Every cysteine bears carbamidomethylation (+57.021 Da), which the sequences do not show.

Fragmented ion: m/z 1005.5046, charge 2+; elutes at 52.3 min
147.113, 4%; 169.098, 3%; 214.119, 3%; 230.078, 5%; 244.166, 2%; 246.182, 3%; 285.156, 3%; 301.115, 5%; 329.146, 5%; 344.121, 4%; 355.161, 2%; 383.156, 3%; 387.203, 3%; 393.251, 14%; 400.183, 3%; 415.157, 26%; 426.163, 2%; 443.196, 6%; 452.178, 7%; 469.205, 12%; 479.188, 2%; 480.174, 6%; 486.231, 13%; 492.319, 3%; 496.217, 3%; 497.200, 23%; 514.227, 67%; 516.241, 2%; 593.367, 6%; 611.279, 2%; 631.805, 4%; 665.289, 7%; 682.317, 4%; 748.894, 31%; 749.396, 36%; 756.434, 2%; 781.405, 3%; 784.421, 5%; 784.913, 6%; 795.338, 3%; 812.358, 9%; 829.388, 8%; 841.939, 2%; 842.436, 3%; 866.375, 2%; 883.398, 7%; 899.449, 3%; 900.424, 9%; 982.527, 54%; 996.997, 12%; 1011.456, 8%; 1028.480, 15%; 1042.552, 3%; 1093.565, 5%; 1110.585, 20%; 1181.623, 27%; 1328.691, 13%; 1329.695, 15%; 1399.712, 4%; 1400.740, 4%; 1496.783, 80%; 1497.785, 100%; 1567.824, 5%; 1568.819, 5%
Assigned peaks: [(1497.785, "y13 13C"), (1496.783, "y13"), (514.227, "b5"), (982.527, "y8"), (749.396, "y13^2 13C"), (748.894, "y13^2"), (1181.623, "y10"), (415.157, "int. NDNA"), (497.200, "b5-NH3"), (1110.585, "y9"), (1329.695, "y11 13C"), (1028.480, "b10"), (393.251, "y3"), (486.231, "a5"), (1328.691, "y11"), (996.997, "precursor-NH3^2"), (900.424, "b9"), (812.358, "b8-NH3"), (829.388, "b8"), (1011.456, "b10-NH3"), (665.289, "b7-NH3"), (883.398, "b9-NH3"), (593.367, "y5"), (1568.819, "y14 13C"), (230.078, "int. ND"), (1093.565, "y9-NH3"), (329.146, "b3"), (301.115, "int. DNA"), (1567.824, "y14"), (682.317, "b7"), (147.113, "y1"), (344.121, "int. NDN"), (496.217, "b5-H2O"), (214.119, "b2"), (492.319, "y4"), (387.203, "int. APAF"), (169.098, "int. AP"), (246.182, "y2"), (756.434, "y6"), (355.161, "int. QPE"), (426.163, "b4-NH3"), (611.279, "b6")]
Candidates, best first:
- VNDNAPAFAQPEYTVFVK, secure
PTMs: none
Calculated mass: 2008.9894 Da
Precursor mass error: +2.6 ppm
Intensity explained: 88%
Cleavages seen: 15 of 17
Measured neutral mass: 2008.995 Da
Order taken from the database: V1-N2, P11-E12

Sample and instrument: The sample was taken from Homo sapiens. Fragment ions were generated by HCD.